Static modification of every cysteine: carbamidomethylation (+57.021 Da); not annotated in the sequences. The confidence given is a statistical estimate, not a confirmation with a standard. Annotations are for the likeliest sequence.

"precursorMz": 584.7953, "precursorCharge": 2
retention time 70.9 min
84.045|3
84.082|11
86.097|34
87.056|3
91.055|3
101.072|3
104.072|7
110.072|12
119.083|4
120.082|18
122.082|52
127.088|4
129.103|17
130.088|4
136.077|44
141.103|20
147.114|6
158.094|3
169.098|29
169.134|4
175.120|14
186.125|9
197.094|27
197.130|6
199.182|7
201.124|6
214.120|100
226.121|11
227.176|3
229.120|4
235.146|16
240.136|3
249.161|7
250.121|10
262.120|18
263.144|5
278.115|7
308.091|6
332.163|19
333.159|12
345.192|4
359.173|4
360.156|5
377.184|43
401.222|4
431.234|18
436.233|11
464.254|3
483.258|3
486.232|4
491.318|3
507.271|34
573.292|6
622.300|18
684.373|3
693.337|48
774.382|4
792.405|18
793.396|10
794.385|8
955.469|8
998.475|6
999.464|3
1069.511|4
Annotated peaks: 175.120 is y(1) +R, 436.233 is y(4) +GGF, 507.271 is y(5) +A, 622.300 is y(6) +D, 693.337 is y(7) +A, 792.405 is y(8) +V, 955.469 is y(9) +Y, 1069.511 is y(10) +N, 214.120 is b(2) +VN, 377.184 is b(3) +Y, 158.094 is y(1)-NH3, 197.094 is b(2)-NH3, 359.173 is b(3)-H2O, 360.156 is b(3)-NH3, 186.125 is a(2), 250.121 is int NY-CO, 262.120 is int GGF, 278.115 is int NY, 333.159 is int AGGF, 87.056 is immonium N, 120.082 is immonium F, 136.077 is immonium Y
Suggested sequence: VNYVADAGGFR
Confidence: 0.99
Mods: none
Calculated monoisotopic mass: 1167.5673 Da
Error: +7.5 ppm
Explained intensity: 55%
Cleavages seen: 8 of 10
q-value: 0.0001
Precursor neutral mass: 1167.576 Da
Residues whose order the peaks leave open: G8-F10

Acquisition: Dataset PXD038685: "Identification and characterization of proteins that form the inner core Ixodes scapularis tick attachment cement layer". Species listed for the study: Ixodes scapularis and Oryctolagus cuniculus. Sample details: extract: urea protein extract, trypsin digest. Protease: trypsin. Analysis was carried out on Q Exactive HF.